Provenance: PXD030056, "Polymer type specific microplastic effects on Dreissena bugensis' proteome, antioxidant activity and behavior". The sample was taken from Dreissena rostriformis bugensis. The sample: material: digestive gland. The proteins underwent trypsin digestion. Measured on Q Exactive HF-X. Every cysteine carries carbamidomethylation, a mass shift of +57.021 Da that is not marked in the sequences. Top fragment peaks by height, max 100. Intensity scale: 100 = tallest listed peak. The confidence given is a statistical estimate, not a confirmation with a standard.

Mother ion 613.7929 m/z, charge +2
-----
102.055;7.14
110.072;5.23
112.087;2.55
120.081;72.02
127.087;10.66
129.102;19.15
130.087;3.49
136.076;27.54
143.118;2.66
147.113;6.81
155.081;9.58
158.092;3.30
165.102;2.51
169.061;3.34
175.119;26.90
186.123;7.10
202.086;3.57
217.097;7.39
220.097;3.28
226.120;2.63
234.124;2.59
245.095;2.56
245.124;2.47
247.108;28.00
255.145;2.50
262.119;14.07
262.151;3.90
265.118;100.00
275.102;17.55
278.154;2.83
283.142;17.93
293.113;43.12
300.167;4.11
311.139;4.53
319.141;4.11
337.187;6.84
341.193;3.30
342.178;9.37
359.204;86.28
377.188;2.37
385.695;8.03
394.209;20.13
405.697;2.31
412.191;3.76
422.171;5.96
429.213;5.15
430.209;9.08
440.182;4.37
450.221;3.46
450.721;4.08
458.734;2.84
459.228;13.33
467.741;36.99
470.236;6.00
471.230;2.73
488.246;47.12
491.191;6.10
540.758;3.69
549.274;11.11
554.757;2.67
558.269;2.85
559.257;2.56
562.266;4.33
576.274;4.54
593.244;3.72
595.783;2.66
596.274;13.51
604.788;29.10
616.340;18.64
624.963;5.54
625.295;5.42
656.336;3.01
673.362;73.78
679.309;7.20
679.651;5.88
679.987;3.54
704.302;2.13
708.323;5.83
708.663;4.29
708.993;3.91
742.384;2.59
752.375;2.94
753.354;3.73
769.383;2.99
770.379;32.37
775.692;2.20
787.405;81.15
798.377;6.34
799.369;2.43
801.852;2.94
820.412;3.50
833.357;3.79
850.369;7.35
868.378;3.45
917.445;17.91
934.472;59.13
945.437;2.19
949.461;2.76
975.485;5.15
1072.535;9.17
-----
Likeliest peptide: EYFNGKEPSR (secure, 99%)
Calculated mass: 1225.5728 Da
Error: -1.2 ppm
Explained intensity: 77%
Cleavages seen: 9 of 9
Residues whose order the peaks leave open: none
Interpreted peaks: y1 (175.119), y2 (262.151), y3 (359.204), y4 (488.246), y5 (616.340), y6 (673.362), y6^2+ (337.187), y7 (787.405), y7^2+ (394.209), y8 (934.472), y8^2+ (467.741), y9^2+ (549.274), b2 (293.113), b3 (440.182), b7 (868.378), y1-NH3 (158.092), y2-NH3 (245.124), y3-H2O (341.193), y3-NH3 (342.178), y4-H2O (470.236), y6-NH3 (656.336), y7-NH3 (770.379), y7-NH3^2+ (385.695), y8-NH3 (917.445), y8-H2O^2+ (458.734), y8-NH3^2+ (459.228), y9-NH3^2+ (540.758), b2-H2O (275.102), b3-H2O (422.171), b7-H2O (850.369), a1 (102.055), a2 (265.118), a3 (412.191), precursor-H2O^2+ (604.788), internal GK (186.123), internal FN-CO (234.124), internal FN (262.119), internal YF-CO (283.142), internal NGK (300.167), internal YF (311.139), internal FNG (319.141), immonium R-NH3 (112.087), immonium F (120.081), immonium Y (136.076)